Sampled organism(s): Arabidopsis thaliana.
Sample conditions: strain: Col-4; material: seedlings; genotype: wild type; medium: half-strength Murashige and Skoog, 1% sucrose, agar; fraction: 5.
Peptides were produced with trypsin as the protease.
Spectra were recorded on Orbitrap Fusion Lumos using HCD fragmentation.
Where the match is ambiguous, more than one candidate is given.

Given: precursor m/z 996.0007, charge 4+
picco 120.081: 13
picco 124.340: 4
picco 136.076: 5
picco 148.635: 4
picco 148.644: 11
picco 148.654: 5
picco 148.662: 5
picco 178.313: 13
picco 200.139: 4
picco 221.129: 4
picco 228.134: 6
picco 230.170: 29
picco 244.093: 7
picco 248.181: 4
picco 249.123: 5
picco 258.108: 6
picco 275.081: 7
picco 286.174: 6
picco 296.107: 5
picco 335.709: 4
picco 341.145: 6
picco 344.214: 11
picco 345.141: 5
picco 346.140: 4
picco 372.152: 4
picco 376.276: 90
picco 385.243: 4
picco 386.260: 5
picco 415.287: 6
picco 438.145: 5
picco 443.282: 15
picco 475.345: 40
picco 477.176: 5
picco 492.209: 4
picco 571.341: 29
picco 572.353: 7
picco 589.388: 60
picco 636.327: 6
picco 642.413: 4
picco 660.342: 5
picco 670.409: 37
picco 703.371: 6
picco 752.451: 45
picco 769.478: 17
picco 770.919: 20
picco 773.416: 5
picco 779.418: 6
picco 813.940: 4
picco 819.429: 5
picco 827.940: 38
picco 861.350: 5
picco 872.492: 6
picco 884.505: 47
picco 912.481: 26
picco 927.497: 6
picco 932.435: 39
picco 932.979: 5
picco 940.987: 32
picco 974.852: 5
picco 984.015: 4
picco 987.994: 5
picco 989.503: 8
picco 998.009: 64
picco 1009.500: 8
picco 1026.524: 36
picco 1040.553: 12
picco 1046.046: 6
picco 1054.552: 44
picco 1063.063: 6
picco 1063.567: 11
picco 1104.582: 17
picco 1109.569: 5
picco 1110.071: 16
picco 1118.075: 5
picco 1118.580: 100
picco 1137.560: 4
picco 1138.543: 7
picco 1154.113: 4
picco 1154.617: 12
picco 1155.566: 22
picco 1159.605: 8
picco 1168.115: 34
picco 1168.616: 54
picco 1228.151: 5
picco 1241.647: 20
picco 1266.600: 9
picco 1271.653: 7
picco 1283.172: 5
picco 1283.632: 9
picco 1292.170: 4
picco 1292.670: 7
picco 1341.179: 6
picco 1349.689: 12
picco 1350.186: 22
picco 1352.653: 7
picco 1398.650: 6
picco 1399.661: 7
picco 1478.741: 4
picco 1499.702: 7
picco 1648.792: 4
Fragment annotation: {"376.276": "y1", "475.345": "y2", "589.388": "y3", "752.451": "y4", "912.481": "y5", "1026.524": "y6", "1155.566": "y7", "1283.632": "y8", "1398.650": "y9", "1499.702": "y10", "1137.560": "y27^3", "344.214": "b1", "443.282": "b2", "571.341": "b3", "670.409": "b4", "769.478": "b5", "884.505": "b6", "1271.653": "b10", "770.919": "b12^2", "827.940": "b13^2", "940.987": "b15^2", "998.009": "b16^2", "1054.552": "b17^2", "1118.580": "b18^2", "1168.115": "b19^2", "1241.647": "b20^2", "1292.170": "b21^2", "1349.689": "b22^2", "1009.500": "y6-17", "1138.543": "y7-17", "1266.600": "y8-17", "819.429": "b13-17^2", "989.503": "b16-17^2", "1046.046": "b17-17^2", "1109.569": "b18-18^2", "1110.071": "b18-17^2", "1159.605": "b19-17^2", "1283.172": "b21-18^2", "1341.179": "b22-17^2", "415.287": "a2", "642.413": "a4", "200.139": "int(VQ-28)", "221.129": "int(FT-28)", "228.134": "int(VQ)", "244.093": "int(NE)", "249.123": "int(FT)", "258.108": "int(QE)", "275.081": "int(NC[Carbamidomethyl])", "341.145": "int(NPE)", "345.141": "int(TDQ)", "372.152": "int(QEN)", "438.145": "int(NC[Carbamidomethyl]Y)", "492.209": "int(FTDQ)", "120.081": "immonium F", "136.076": "immonium Y", "230.170": "cleaved tag", "1168.616": "b19^2 M+1", "1292.670": "b21^2 M+1", "1350.186": "b22^2 M+1", "1399.661": "y9 M+1"}
Sequence: [TMT6plex]-NVQVVDGSNELRNPENLQVFTDQENC[Carbamidomethyl]YNVK[TMT6plex]
Conf.: secure, 99%
Share of listed intensity explained: 81%
Backbone bonds with an ion: 24 of 29
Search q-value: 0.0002
Precursor neutral mass: 3979.974 Da